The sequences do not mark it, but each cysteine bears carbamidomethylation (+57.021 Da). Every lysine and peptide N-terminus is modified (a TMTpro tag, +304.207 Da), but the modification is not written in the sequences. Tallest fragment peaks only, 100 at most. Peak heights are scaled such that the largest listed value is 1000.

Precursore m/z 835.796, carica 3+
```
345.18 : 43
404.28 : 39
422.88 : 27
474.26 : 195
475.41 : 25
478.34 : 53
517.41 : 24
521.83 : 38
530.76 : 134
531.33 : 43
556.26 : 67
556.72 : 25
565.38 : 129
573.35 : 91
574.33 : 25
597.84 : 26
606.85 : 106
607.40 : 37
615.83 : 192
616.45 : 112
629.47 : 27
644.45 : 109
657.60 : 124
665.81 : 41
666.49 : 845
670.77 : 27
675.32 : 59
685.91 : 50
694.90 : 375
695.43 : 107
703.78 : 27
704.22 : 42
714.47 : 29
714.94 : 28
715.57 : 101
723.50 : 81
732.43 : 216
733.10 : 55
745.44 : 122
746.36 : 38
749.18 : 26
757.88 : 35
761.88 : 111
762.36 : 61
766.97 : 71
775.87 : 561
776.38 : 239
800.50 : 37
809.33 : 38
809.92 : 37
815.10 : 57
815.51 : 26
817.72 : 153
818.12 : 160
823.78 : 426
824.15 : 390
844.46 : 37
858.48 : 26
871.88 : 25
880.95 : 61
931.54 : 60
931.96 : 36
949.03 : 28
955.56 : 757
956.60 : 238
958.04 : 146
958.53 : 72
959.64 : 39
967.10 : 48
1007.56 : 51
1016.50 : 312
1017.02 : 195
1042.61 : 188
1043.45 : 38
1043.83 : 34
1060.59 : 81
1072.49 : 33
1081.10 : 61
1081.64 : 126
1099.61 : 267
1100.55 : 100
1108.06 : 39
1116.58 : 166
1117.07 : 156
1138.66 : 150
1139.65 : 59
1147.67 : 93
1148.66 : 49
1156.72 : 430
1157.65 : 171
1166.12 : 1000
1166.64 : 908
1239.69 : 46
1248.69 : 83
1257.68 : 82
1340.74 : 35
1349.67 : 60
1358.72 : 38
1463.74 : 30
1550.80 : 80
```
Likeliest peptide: VLVVEDTSTTGGSPLTAVEAVR - 0.99
Mods: only the fixed ones; Chemical formula: C102[13C]7H186N26[15N]2O38; Calculated mass: 2504.3658 Da; Bond coverage: 20 of 21; Protein match: Orotate phosphoribosyltransferase (pyrE, A0A291QC38); Location: 118-139; Measured neutral mass: 2504.366 Da; Order not fixed by the main ion series: D6-T7
Ion assignments: 345.18 = y3 | 404.28 = b1 | 474.26 = y4 | 475.41 = y4 iso1 | 478.34 = y9++ | 517.41 = b2 | 556.26 = y5-NH3 | 573.35 = y5 | 574.33 = y5 iso1 | 616.45 = b3 | 629.47 = y13++ | 644.45 = y6 | 694.90 = b11-H2O++ | 715.57 = b4 | 723.50 = y15++ or b12-H2O++ | 732.43 = b12++ | 745.44 = y7 | 746.36 = y7 iso1 | 775.87 = b13++ | 824.15 = b14++ | 844.46 = b5 | 858.48 = y8 | 880.95 = b15++ | 955.56 = y9 | 956.60 = y9 iso1 | 958.04 = b17-H2O++ | 967.10 = b17++ | 1016.50 = b18++ | 1042.61 = y10 | 1043.45 = y10 iso1 | 1060.59 = b7 | 1081.10 = b19++ | 1099.61 = y11 | 1100.55 = y11 iso1 | 1116.58 = b20++ | 1138.66 = y12-H2O | 1147.67 = b8 | 1148.66 = b8 iso1 | 1156.72 = y12 | 1157.65 = y12 iso1 | 1166.12 = b21++ | 1239.69 = y13-H2O | 1248.69 = b9 | 1257.68 = y13 | 1340.74 = y14-H2O | 1349.67 = b10 | 1358.72 = y14 | 1463.74 = b12 | 1550.80 = b13

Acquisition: The specimen is from Streptomyces formicae. The protease here was trypsin. The peptide ions were fragmented by CID; the mass spectrometer was Orbitrap Eclipse. Expect fragment mass errors of up to 0.5 m/z.